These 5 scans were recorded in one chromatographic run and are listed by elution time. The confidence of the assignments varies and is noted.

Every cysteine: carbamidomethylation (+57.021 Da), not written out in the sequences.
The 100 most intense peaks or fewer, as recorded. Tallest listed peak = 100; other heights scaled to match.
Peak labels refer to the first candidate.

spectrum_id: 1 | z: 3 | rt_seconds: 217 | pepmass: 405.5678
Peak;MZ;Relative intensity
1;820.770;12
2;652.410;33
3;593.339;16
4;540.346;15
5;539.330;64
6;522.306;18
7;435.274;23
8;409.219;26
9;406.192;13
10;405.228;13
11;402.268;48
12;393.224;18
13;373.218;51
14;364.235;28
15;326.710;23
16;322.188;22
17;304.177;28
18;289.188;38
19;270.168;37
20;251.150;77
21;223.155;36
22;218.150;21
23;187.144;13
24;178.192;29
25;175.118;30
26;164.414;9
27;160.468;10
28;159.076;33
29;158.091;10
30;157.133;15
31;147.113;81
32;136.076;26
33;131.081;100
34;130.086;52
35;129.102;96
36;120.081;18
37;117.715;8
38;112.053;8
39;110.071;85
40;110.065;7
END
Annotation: -
Possible sequences: no peptide assigned

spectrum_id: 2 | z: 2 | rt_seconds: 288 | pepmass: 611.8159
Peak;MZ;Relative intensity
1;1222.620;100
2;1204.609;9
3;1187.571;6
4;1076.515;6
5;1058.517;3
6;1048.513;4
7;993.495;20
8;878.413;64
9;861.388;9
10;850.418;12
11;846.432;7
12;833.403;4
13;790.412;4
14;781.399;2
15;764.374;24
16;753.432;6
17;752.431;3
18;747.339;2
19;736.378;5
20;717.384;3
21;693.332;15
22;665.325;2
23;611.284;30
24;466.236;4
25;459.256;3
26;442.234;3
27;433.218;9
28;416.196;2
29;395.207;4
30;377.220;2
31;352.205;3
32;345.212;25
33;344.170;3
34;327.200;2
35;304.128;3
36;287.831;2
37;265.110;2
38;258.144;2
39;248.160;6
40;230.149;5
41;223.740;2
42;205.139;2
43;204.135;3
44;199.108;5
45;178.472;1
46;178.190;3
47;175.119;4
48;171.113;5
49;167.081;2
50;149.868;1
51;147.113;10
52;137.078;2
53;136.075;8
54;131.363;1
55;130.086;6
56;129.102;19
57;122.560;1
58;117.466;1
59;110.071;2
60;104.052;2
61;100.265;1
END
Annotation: -
Possible sequences: no confident match

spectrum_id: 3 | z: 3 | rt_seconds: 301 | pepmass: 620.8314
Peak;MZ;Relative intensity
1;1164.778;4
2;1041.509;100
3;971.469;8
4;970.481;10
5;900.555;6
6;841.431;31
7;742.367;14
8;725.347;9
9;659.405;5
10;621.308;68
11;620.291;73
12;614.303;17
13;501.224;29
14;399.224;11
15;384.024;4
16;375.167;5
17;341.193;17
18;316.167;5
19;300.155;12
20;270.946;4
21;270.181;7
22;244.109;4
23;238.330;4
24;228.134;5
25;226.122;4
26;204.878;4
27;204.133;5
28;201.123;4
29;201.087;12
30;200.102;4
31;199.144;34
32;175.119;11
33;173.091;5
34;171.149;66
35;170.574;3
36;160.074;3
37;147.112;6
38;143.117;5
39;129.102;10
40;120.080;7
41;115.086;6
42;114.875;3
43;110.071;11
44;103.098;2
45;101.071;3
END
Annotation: -
Possible sequences: unknown
Seems to contain ions of: VVAEVQICHGK, charge 2, m/z 620.33; its peaks: y1 147.112, b2 199.144, y2 204.133, b3 270.181, y3 341.193, b4 399.224, y4 501.224, y6 742.367, y7 841.431, y8 970.481, y9 1041.509

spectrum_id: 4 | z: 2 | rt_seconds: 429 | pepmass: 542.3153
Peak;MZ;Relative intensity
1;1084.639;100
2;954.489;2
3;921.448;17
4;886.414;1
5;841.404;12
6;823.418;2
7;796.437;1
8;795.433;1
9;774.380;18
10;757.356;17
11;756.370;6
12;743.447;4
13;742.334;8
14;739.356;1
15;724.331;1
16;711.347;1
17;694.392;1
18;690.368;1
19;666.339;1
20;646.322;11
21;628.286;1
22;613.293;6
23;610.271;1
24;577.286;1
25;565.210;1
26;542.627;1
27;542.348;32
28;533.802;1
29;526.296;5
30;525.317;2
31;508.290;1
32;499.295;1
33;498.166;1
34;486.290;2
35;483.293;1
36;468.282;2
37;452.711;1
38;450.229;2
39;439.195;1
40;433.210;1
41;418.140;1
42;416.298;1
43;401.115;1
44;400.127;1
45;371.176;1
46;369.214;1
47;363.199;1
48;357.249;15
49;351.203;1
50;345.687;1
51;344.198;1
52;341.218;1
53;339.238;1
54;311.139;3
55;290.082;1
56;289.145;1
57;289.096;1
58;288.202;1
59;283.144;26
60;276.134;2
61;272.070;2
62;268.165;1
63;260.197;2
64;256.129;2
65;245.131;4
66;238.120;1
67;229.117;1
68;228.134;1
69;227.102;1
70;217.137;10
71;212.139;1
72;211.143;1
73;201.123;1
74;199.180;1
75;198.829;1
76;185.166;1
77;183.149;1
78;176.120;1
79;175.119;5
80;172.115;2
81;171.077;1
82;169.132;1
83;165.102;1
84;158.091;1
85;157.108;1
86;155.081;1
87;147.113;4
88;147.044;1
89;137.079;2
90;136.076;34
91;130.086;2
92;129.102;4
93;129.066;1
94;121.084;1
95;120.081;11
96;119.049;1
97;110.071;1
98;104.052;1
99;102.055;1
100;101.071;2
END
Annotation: -
Possible sequences: no confident match

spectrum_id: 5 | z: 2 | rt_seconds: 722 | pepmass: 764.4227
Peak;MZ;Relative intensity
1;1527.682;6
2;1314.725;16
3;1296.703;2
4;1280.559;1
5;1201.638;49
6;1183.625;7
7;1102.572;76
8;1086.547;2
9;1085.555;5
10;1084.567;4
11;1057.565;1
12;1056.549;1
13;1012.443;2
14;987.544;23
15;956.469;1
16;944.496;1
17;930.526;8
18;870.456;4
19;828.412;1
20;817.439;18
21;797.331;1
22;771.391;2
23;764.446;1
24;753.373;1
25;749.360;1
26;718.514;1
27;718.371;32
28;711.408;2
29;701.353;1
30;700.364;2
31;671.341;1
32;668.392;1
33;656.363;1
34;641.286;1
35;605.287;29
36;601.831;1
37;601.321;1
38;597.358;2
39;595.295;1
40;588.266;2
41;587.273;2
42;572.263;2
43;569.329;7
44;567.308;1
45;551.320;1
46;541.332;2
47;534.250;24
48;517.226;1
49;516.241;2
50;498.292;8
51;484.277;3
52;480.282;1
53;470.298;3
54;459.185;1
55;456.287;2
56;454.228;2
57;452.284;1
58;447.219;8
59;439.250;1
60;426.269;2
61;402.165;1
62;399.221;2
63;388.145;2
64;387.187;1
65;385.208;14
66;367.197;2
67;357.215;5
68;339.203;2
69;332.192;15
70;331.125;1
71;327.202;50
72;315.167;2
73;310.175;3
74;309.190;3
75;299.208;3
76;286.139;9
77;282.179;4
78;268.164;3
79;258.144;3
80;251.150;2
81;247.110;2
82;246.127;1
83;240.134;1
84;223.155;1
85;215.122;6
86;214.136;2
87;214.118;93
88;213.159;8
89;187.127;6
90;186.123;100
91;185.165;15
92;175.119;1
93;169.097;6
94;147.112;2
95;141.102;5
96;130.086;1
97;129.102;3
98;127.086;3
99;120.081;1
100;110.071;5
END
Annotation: -
Possible sequences: unidentified

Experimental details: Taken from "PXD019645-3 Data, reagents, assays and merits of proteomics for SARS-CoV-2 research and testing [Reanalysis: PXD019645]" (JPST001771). The study provides deep proteomes of cell line models used in SARS-CoV-2 research (Calu-3, Caco-2, ACE2-transfected A549, Vero E6) and follows proteome changes upon SARS-CoV-2 infection of Vero E6 cells. It also builds spectral libraries for DIA and PRM assays of viral proteins. Conditions of this sample: material: cells. Protein cleavage by trypsin. The mass spectrometer was Orbitrap Fusion Lumos.